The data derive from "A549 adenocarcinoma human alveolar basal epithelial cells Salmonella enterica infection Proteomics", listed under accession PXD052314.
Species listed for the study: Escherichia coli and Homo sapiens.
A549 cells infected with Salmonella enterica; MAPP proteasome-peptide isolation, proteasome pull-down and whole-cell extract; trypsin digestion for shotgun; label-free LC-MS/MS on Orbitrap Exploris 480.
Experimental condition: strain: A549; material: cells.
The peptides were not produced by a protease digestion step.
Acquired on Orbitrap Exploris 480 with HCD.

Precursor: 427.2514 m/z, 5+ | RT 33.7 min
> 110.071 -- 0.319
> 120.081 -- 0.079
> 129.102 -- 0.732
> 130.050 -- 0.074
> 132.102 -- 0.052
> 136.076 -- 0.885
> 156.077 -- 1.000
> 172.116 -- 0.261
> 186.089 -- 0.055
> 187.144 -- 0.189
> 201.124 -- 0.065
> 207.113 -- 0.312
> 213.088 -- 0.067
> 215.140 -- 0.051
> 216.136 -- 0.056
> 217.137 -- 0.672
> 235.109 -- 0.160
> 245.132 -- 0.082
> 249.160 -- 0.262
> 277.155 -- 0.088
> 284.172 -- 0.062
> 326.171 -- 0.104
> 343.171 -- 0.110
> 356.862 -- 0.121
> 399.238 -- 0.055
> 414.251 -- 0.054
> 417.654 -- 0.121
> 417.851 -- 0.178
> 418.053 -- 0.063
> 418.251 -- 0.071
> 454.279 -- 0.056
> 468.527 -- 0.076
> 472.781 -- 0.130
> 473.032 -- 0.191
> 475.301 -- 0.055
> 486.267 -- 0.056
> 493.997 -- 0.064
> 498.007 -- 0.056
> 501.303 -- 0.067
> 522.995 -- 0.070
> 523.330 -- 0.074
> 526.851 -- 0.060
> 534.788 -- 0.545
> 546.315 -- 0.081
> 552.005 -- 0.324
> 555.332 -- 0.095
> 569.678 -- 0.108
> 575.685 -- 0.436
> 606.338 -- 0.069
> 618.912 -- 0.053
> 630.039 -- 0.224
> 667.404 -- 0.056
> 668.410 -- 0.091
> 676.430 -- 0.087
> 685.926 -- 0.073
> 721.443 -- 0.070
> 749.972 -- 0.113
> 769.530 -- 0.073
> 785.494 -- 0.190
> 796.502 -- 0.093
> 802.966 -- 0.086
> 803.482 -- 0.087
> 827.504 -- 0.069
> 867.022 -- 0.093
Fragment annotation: 110.071: Imm-H, 136.076: Imm-Y, 156.077: y1, 187.144: LT-CO internal, 207.113: YA-CO internal, 215.140: LT internal, 216.136: SK internal, 217.137: a2, 235.109: YA internal, 245.132: b2, 249.160: IY-CO internal, 277.155: IY internal, 284.172: y2, 454.279: y4, 522.995: y14+++, 523.330: y14+++ iso1, 526.851: y9++, 552.005: y15+++, 555.332: y5, 575.685: y16+++, 618.912: y11++, 630.039: y17+++, 668.410: y6, 676.430: y12++, 796.502: y7, 827.504: y15++
Best match: MIYASSKDAIKKKLTGIKH, 99%
Mods: none
Elemental formula: C96H166N26O26S
Precursor mass error: +0.9 ppm
Bonds covered: 13 of 18
Species: Homo sapiens
Measured neutral mass: 2131.221 Da